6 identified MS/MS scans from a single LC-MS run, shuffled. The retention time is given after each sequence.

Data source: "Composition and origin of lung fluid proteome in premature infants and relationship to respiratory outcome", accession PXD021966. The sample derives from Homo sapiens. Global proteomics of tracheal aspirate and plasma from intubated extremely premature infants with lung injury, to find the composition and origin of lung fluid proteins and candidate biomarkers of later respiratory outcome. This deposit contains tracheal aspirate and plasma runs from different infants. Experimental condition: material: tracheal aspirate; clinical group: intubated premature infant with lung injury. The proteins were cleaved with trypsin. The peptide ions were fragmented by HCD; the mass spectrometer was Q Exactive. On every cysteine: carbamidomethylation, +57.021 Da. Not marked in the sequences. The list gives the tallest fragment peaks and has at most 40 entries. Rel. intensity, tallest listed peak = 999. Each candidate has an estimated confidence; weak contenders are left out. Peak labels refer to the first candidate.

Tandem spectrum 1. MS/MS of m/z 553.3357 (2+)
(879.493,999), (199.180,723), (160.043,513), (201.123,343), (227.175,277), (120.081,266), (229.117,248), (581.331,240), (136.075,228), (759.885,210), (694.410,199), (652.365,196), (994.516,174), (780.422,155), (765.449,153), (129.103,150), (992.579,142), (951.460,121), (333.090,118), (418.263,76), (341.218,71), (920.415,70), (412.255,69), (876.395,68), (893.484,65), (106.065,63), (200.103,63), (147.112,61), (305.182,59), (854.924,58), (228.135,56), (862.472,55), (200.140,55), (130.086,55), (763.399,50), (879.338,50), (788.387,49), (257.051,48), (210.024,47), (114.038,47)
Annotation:
879.49	y8
199.18	a2
201.12	y2-NH3
227.18	b2
581.33	y5
136.08	Y immonium
694.41	y6
765.45	y7
129.10	y1-H2O
992.58	y9
418.26	y4
341.22	b3
412.26	b4
147.11	y1
305.18	y3
228.14	int(LN)
862.47	y8-NH3
200.14	y2-H2O
130.09	y1-NH3
Call: LLNAIYLSAK, probability 99%
Retention time: 60.0 min

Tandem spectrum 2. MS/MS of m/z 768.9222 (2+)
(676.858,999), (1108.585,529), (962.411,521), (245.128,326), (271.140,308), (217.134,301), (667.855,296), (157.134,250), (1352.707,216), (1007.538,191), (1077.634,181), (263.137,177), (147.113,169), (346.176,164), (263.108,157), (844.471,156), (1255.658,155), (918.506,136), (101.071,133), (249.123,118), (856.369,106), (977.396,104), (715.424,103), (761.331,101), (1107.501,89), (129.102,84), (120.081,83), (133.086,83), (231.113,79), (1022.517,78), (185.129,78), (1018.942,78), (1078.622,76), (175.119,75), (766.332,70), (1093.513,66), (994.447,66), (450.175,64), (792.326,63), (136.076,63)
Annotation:
676.86	y11(2+)
1108.59	y9
245.13	int(PF)
217.13	int(PF-CO)
667.86	y11-H2O(2+)
157.13	a2
1352.71	y11
1007.54	y8
147.11	y1
346.18	int(PFT)
844.47	y7
1255.66	y10
101.07	Q immonium
249.12	int(FT)
715.42	y6
129.10	y1-H2O
120.08	F immonium
231.11	int(FT-H2O)
185.13	b2
136.08	Y immonium
Call: AIPFTYEQLDVLK, probability 99%
Retention time: 80.0 min

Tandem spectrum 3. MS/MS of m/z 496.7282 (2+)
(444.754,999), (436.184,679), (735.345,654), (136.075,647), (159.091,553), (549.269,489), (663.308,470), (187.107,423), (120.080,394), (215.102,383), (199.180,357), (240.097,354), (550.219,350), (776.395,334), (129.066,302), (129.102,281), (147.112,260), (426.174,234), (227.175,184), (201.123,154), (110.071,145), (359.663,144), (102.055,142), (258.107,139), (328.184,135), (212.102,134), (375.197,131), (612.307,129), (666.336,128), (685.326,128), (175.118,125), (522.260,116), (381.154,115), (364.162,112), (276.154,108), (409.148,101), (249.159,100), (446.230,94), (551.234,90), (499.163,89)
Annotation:
436.18	y3
735.35	y5
159.09	W immonium
549.27	y4
240.10	b2-H2O
129.10	y1-H2O
147.11	y1
426.17	b3-H2O
359.66	y5-NH3(2+)
102.06	a1
258.11	b2
276.15	y2
Call: EQWLCEK, probability 99%
Retention time: 40.2 min

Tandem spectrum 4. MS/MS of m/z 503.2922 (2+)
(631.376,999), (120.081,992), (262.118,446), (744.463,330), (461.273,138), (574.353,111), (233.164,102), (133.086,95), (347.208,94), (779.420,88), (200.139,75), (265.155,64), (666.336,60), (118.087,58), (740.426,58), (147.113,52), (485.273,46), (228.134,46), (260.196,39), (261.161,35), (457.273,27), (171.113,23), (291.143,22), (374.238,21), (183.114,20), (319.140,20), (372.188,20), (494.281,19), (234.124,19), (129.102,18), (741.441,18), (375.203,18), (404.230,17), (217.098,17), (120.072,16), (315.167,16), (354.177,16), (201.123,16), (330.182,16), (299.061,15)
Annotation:
631.38	y6
120.08	F immonium
262.12	b3
744.46	y7
461.27	y4
574.35	y5
233.16	int(FL-CO)
347.21	a4
200.14	int(NI-CO)
147.11	y1
228.13	int(NI)
260.20	y2
261.16	int(FL)
171.11	int(LG)
374.24	y3
183.11	int(LS-H2O)
372.19	int(GLSN)
494.28	prec-H2O(2+)
234.12	a3
129.10	y1-H2O
375.20	b4
315.17	int(LSN)
201.12	int(LS)
Call: GGFLGLSNIK, probability 99%
Retention time: 62.0 min

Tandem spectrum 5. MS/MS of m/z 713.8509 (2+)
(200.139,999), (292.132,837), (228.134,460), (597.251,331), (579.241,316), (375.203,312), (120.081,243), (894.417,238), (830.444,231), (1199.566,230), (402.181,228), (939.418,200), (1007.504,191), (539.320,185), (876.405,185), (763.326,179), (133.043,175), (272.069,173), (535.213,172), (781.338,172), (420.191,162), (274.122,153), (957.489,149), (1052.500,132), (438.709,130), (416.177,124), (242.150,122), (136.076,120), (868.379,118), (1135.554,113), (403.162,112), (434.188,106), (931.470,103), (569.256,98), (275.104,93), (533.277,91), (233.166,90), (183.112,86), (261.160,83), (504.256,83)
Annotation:
200.14	a2
228.13	b2
375.20	b3
120.08	F immonium
1199.57	y10
939.42	y8
535.21	y4
1052.50	y9
136.08	Y immonium
868.38	y7
233.17	int(IF-CO)
261.16	int(IF)
Call: NIFLASFVHEYS, probability 99%
Retention time: 82.3 min

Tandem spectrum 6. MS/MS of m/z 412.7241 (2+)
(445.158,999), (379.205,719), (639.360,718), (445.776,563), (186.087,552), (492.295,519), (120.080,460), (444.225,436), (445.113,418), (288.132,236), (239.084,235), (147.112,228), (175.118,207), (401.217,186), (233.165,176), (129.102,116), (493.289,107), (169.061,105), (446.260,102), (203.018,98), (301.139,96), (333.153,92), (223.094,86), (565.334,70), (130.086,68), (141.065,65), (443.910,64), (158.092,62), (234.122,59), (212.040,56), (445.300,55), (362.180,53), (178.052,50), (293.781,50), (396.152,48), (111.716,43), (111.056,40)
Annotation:
379.21	y3
639.36	y5
186.09	b2
492.30	y4
120.08	F immonium
175.12	y1
169.06	b2-NH3
333.15	b3
158.09	a2
362.18	y3-NH3
Call: ANFLGFR, probability 95%
Retention time: 55.5 min